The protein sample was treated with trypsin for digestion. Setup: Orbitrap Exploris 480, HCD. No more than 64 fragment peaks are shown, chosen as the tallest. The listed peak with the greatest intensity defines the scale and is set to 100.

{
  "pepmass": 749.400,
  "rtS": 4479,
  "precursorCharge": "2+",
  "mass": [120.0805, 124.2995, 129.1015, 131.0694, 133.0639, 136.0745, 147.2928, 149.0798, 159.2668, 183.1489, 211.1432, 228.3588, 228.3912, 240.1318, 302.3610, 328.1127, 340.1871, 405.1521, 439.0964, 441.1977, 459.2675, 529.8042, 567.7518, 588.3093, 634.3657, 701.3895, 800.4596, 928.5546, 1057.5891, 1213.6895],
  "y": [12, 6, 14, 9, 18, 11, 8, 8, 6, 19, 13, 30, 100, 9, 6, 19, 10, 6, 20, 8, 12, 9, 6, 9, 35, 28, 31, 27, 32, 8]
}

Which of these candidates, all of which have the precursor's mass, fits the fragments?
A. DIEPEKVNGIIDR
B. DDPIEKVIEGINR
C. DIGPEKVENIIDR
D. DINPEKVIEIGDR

Candidate B, DDPIEKVIEGINR. How many b and y ions match? 0 for A, 9 for B, 0 for C and 1 for D.

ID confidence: high
Peak identities: 328.11 [b3] | 340.19 [internal PIE] | 441.20 [b4] | 459.27 [y4] | 588.31 [y5] | 634.37 [y11++] | 701.39 [y6] | 800.46 [y7] | 928.55 [y8] | 1057.59 [y9]